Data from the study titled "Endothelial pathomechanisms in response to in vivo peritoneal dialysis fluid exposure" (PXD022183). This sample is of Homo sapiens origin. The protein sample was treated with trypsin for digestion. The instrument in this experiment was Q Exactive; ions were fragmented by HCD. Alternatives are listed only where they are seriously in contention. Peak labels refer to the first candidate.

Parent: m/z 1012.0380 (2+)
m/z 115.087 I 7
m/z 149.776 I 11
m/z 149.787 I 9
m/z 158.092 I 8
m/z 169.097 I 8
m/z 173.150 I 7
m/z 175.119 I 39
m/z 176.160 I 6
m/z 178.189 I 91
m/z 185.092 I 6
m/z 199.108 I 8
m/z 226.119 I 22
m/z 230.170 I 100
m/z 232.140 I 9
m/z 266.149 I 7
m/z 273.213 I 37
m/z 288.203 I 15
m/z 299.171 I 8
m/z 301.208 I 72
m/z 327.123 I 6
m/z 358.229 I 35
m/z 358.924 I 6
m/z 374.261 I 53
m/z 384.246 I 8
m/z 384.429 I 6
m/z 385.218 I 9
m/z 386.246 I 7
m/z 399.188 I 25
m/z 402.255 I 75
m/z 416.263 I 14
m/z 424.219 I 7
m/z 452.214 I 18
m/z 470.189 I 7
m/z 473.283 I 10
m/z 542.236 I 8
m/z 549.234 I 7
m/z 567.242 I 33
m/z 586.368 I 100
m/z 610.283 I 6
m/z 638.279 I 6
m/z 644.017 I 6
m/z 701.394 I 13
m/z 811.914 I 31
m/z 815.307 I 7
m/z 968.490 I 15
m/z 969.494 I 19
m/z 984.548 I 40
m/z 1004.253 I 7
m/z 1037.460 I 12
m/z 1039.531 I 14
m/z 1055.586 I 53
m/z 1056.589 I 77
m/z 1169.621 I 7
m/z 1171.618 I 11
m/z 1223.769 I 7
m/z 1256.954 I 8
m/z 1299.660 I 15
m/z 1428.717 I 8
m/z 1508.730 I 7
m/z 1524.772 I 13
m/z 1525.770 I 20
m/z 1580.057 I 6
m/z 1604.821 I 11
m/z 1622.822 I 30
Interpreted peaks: 175.119: y(1)+ +R | 288.203: y(2)+ +I | 473.283: y(4)+ +AN | 586.368: y(5)+ +I | 701.394: y(6)+ +D | 984.548: y(9)+ +PSV | 1055.586: y(10)+ +A | 1299.660: y(12)+ +ED | 1524.772: y(14)+ +PQ | 301.208: b(1)+ +[TMT6plex]-A | 402.255: b(2)+ +T | 968.490: b(7)+ | 1039.531: b(8)+ +A | 158.092: y(1)-NH3+ | 385.218: y(3)-NH3+ | 384.246: b(2)-H2O+ | 273.213: a(1)+ | 374.261: a(2)+ | 169.097: int. AP | 185.092: int. PS | 199.108: int. TP | 226.119: int. PQ | 299.171: int. IAN | 399.188: int. PSVD | 424.219: int. TPPQ | 452.214: int. PPQE | 470.189: int. PQED | 567.242: int. PPQED | 638.279: int. PPQEDA | 230.170: tag ion | 1525.770: y(14)+ isotope
Top hit: [TMT6plex]-ATPPQEDAPSVDIANIR (prob. 99%)
Intensity explained: 63%
Backbone bonds with an ion: 11 of 16
Species: Homo sapiens
Peptide ends: one end was not made by the enzyme